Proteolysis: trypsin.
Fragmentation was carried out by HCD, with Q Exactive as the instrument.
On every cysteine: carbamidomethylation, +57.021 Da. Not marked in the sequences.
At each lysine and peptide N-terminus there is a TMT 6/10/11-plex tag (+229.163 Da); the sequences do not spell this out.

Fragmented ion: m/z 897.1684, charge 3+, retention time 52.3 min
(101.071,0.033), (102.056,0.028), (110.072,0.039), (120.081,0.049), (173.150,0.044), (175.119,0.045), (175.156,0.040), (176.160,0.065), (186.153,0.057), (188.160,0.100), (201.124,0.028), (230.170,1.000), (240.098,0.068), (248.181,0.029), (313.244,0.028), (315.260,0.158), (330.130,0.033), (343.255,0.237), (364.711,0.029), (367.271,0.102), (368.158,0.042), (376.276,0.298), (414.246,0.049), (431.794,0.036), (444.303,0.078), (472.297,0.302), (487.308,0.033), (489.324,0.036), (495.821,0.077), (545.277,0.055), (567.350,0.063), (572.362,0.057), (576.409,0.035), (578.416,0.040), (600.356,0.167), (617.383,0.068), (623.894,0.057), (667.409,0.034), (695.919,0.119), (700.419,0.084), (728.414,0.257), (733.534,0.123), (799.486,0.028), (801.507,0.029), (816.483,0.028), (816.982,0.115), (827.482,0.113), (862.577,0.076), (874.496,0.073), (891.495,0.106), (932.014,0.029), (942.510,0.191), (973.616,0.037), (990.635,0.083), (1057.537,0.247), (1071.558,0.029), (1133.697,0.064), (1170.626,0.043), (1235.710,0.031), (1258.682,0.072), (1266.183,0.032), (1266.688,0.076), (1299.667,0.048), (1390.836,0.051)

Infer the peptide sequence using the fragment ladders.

Since the precursor at m/z 897.1684 has charge 3+, its neutral mass is 2688.483 Da.

y series read C-terminus first; origin at water plus a proton (19.018):
y1 376.276: +357.258 = K(+229.16)
y2 733.534: +357.258 = K(+229.16)
y3 862.577: +129.043 = E
y4 990.635: +128.058 = Q
y5 1133.697: +143.062 = E(+14.02)
y? 1390.836: +257.139 = maybe R + T; order not shown
Delta mass, final y ion to intact peptide (MH+): 1298.65 = an open gap

b series, N-terminal residue first, counted from a proton (1.007):
b1 343.255: +342.248 = L/I with the terminal +229.16
b2 472.297: +129.042 = E
b3 600.356: +128.059 = Q
b4 728.414: +128.058 = Q
b5 827.482: +99.068 = V
b6 942.510: +115.028 = D
b7 1057.537: +115.027 = D
b8 1170.626: +113.089 = L/I
b9 1299.667: +129.041 = E

Partial sequence: LEQQVDDLE<257.139>E[+14.0157]QEKK. Any L could be I.

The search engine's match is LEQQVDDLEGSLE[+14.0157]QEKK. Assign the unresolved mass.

The gap of 257.139 is GSL, calculated 257.138.
Calculated mass 2688.479 Da; observed 2688.483 Da.

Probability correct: 0.90
Assignments: {"101.071": "imm Q", "102.056": "imm E", "201.124": "internal-SL", "230.170": "cleaved tag", "315.260": "a1", "330.130": "internal-VDD", "343.255": "b1", "367.271": "y2^2", "376.276": "y1", "431.794": "y3^2", "444.303": "a2", "472.297": "b2", "487.308": "y4-NH3^2", "495.821": "y4^2", "567.350": "y5^2", "572.362": "a3", "600.356": "b3", "623.894": "y6^2", "667.409": "y7^2", "695.919": "y8^2", "700.419": "a4", "728.414": "b4", "733.534": "y2", "799.486": "a5", "816.982": "y10^2", "827.482": "b5", "862.577": "y3", "874.496": "y11^2", "891.495": "p-NH3^3", "932.014": "y12^2", "942.510": "b6", "973.616": "y4-NH3", "990.635": "y4", "1057.537": "b7", "1133.697": "y5", "1170.626": "b8", "1299.667": "b9", "1390.836": "y8"}